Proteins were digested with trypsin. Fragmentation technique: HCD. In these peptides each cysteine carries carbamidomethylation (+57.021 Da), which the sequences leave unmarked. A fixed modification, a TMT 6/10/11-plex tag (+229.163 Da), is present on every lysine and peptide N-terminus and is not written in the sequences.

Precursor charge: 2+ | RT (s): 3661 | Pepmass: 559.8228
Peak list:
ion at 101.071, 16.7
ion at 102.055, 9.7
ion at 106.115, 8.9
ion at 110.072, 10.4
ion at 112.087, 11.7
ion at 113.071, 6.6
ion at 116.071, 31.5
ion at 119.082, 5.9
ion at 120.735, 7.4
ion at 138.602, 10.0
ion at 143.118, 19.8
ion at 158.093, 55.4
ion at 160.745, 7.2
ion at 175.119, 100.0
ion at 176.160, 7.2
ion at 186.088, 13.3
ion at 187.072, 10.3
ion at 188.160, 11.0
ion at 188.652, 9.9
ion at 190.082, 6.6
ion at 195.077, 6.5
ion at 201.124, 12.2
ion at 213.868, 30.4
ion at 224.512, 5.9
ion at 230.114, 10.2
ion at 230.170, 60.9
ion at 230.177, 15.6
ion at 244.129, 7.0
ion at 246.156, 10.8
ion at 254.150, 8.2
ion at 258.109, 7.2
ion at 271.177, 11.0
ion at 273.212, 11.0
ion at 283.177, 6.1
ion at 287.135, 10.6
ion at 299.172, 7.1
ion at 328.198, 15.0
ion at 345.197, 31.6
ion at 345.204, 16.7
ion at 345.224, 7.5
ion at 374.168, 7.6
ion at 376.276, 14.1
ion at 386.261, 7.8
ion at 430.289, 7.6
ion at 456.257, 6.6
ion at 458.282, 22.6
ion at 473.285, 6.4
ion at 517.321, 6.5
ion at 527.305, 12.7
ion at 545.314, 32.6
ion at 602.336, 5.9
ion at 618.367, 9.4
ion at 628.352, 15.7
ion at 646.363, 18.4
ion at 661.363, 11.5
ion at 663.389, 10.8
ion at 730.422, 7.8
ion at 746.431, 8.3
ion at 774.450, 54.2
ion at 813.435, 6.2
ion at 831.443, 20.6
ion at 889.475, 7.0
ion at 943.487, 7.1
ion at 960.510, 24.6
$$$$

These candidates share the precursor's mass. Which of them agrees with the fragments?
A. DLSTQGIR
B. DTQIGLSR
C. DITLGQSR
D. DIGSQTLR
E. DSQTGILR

DLSTQGIR, labeled A. Series b and y, matched ions: 10 for A, 3 for B, 5 for C, 7 for D and 4 for E.

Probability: 99%
Assignments: y1 = 175.119 | whole tag = 230.170 | y1-NH3 = 158.093 | y7 = 774.450 | b3 = 545.314 | b1 = 345.197 | b2 = 458.282 | b6 = 831.443 | b4 = 646.363 | Imm-Q = 101.071 | b4-H2O = 628.352 | y3-NH3 = 328.198 | internal-QG = 186.088 | b3-H2O = 527.305 | internal-LS = 201.124 | Imm-R-NH3 = 112.087 | y6 = 661.363 | y2-NH3 = 271.177 | internal-TQG = 287.135 | internal-TQ = 230.114 | a4 = 618.367 | a2 = 430.289 | internal-STQG = 374.168 | y3 = 345.224 | internal-QGI = 299.172 | y4-NH3 = 456.257 | a3 = 517.321 | y4 = 473.285 | b6-H2O = 813.435